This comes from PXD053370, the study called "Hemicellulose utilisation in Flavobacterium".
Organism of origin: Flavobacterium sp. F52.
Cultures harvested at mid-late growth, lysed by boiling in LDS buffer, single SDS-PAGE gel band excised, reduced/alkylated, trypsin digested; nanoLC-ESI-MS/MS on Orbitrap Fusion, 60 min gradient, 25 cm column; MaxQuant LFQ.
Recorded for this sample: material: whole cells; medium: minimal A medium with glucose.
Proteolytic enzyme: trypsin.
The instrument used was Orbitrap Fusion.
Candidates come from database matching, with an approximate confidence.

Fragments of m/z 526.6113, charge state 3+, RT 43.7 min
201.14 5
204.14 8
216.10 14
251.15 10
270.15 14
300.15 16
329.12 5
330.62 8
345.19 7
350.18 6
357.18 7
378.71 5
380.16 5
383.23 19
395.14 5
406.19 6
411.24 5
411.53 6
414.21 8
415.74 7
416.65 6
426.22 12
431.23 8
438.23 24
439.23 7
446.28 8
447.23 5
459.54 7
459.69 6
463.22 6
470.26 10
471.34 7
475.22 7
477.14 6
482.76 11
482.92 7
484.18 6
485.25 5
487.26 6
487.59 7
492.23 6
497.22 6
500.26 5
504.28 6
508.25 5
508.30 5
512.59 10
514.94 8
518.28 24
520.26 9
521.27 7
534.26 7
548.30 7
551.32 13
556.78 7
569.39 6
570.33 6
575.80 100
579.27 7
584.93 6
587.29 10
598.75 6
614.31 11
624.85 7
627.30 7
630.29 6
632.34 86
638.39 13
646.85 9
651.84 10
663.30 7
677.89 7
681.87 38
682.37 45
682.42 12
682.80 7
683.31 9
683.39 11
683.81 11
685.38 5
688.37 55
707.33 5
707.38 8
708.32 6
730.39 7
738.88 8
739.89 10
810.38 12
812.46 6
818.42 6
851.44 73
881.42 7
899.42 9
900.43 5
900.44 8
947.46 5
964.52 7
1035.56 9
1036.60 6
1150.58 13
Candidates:
#1 TNVLDAIYHLAYGK, probability 0.90
PTMs: none
Elemental formula: C73H112N18O21
Share of listed intensity explained: 52%
Bond coverage: 11 of 13
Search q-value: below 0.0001
Neutral mass: 1576.812 Da
Peak labels:
y2 204.14
b2 216.10
internal HL 251.15
internal LDA 300.15
internal IYH 414.21
y7^2 426.22
y4 438.23
internal DAIY 463.22
y8^2 482.76
internal AIYH 485.25
y9^2 518.28
y5 551.32
y10^2 575.80
b6 614.31
y11^2 632.34
y12^2 681.87
y12^2+i 682.37
y6 688.37
y13-NH3^2 730.39
y13^2 738.88
y7 851.44
y8 964.52
y9 1035.56
y10 1150.58